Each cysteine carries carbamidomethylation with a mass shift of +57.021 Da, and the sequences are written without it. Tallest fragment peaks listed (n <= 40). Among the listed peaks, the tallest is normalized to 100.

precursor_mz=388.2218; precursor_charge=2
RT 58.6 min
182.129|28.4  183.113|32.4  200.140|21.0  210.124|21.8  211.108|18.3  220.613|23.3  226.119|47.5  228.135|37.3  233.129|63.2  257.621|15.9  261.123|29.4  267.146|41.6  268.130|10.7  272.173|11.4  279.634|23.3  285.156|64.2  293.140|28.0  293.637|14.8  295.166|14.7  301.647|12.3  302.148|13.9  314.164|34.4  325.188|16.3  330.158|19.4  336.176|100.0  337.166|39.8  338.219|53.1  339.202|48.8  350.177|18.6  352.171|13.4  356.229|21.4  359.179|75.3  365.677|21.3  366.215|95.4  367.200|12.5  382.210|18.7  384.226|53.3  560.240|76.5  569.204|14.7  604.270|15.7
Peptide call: QVGVPYI (probable, 90%)
Explained intensity: 31%
Cleavages seen: 4 of 6
Cleavage: one end was not made by the enzyme
Residues whose order the peaks leave open: Q1-V2, Y6-I7
Ions assigned:
366.215: b4-H2O
285.156: b3
384.226: b4
267.146: b3-H2O
228.135: b2
210.124: b2-H2O
356.229: a4
200.140: a2
211.108: b2-NH3
295.166: y2
367.200: b4-NH3
268.130: b3-NH3

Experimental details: The sample: organism: Escherichia coli prey with Bdellovibrio bacteriovorus predator; strain: B. bacteriovorus HD100 Δbd0875 on E. coli S17-1; material: empty bdelloplasts enriched by Percoll gradient; genotype: predator deletion of bd0875 (MIDAS adhesin). The enzyme used for digestion was trypsin. Instrument used: Q Exactive. Fragmentation used: HCD.